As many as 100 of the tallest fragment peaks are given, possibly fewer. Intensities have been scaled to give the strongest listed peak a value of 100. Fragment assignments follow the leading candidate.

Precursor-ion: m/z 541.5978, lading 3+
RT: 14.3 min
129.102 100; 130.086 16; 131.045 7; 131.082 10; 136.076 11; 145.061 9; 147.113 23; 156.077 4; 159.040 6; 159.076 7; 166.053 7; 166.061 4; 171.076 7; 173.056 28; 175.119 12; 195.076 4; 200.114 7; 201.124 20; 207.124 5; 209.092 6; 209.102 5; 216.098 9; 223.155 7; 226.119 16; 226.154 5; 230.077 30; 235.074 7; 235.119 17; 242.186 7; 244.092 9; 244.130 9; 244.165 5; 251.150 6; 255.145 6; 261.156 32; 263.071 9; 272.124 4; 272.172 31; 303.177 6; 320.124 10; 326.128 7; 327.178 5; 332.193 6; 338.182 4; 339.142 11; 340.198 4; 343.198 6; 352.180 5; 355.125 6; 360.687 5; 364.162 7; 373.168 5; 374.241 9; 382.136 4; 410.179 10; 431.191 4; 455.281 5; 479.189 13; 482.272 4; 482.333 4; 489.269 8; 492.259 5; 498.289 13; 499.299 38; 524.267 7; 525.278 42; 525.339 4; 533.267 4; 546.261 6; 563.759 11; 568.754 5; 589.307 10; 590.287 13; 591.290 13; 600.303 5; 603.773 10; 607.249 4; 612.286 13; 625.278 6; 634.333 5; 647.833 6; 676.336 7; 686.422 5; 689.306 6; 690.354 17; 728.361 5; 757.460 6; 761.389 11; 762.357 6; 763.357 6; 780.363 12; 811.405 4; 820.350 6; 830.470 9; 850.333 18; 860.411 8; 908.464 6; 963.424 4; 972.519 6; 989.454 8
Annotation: 147.113 (y1) | 261.156 (y2) | 131.082 (y2^2+) | 374.241 (y3) | 489.269 (y4) | 860.411 (y7) | 989.454 (y8) | 563.759 (y9^2+) | 612.286 (y10^2+) | 676.336 (y11^2+) | 159.040 (b1) | 272.124 (b2) | 634.333 (b5) | 625.278 (b10^2+) | 129.102 (y1-H2O) | 130.086 (y1-NH3) | 600.303 (y5-NH3) | 728.361 (y6-NH3) | 603.773 (y10-NH3^2+) | 431.191 (b7-NH3^2+) | 131.045 (a1) | 244.130 (a2) | 364.162 (int(PHE)) | 382.136 (int(HED)) | 479.189 (int(PHED)) | 492.259 (int(KPHE)) | 607.249 (int(PHEDQ))
Matches:
1) [Carbamyl]-DLKPHEDQQDINK (prob. 99%)
Chemical formula: C67H107N21O26
Calculated monoisotopic mass: 1621.7696 Da
Species: Homo sapiens

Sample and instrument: The origin of the sample is Homo sapiens. Proteins were cut into peptides with trypsin. Fragmentation was carried out by HCD.